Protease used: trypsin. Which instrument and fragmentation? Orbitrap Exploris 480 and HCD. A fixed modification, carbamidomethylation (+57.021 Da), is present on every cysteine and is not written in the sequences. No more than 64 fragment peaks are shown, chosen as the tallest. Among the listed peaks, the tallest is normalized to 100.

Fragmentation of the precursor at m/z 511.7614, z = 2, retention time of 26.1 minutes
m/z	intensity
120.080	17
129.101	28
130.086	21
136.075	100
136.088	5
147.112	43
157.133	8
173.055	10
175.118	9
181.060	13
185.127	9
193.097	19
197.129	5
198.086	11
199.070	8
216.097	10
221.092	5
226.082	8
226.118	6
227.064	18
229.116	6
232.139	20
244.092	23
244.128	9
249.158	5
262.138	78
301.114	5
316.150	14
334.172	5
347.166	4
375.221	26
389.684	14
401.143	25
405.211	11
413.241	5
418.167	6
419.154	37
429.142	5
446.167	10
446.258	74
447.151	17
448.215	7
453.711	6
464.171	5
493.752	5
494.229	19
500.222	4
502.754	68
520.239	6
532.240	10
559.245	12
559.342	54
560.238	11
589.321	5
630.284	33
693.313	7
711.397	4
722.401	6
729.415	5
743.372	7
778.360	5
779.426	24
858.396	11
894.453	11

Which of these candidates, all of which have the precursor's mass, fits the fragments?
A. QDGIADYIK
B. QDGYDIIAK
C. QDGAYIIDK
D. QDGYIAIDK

D: QDGYIAIDK. Ion types: b and y; matched: 6 for A, 8 for B, 8 for C and 11 for D.

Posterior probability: 99%
Assignments: 129.10 (y1-18) | 130.09 (y1-17) | 136.08 (immonium Y) | 147.11 (y1) | 157.13 (int. IA-28) | 173.06 (int. DG) | 185.13 (int. IA) | 193.10 (int. GY-28) | 216.10 (a2) | 221.09 (int. GY) | 226.08 (b2-18) | 227.06 (b2-17) | 229.12 (int. ID) | 244.09 (b2) | 244.13 (y2-18) | 262.14 (y2) | 301.11 (b3) | 334.17 (int. GYI) | 375.22 (y3) | 405.21 (int. GYIA) | 446.17 (b4-18) | 446.26 (y4) | 447.15 (b4-17) | 464.17 (b4) | 502.75 (precursor-18^2+) | 559.25 (b5-18) | 559.34 (y5) | 560.24 (b5-17) | 630.28 (b6-18) | 722.40 (y6) | 743.37 (b7-18) | 779.43 (y7) | 858.40 (b8-18) | 894.45 (y8)